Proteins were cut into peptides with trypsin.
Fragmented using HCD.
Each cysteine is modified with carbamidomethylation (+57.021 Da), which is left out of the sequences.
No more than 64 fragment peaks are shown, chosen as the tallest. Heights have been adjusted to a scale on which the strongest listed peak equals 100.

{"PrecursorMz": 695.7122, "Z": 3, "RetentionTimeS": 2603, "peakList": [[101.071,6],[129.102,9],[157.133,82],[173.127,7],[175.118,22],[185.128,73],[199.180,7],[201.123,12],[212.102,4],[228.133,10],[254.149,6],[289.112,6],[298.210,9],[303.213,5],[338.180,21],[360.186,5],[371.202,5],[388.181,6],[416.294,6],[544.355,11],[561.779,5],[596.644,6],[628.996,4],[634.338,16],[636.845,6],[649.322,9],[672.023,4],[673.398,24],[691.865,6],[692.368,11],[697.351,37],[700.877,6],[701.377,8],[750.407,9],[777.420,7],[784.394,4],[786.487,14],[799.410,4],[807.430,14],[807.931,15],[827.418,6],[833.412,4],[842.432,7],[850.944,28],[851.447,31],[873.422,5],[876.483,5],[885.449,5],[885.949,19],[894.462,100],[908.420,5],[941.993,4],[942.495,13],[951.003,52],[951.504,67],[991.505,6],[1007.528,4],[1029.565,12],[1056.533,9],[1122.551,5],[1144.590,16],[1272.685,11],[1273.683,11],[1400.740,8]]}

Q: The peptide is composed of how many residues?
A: 18 residues long.

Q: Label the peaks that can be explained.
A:
  894.462 y15^2+
  157.133 a2
  185.128 b2
  951.504 y16^2+ iso1
  951.003 y16^2+
  851.447 y14^2+ iso1
  850.944 y14^2+
  673.398 y5
  175.118 y1
  885.949 y15-NH3^2+
  1144.590 y9
  634.338 y16^3+
  807.931 y13^2+ iso1
  807.430 y13^2+
  786.487 y6
  942.495 y16-NH3^2+
  201.123 int(IS)
  1029.565 y8
  1273.683 y10 iso1
  692.368 y11-NH3^2+
  544.355 y4
  1272.685 y10
  228.133 int(VQ)
  298.210 b3
  750.407 y12^2+
  1400.740 y11
  701.377 y11^2+ iso1
  842.432 y14-NH3^2+
  173.127 int(IS-CO)
  388.181 int(SSNV)
  691.865 y11-H2O^2+
  289.112 int(SSN)
  596.644 y15^3+
  700.877 y11^2+
  416.294 y3
  101.071 imm. Q
  636.845 y10^2+
  303.213 y2
  885.449 y15-H2O^2+
  941.993 y16-H2O^2+

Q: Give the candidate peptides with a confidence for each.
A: ALISSNVQKDNEIEQLKR, probability 99%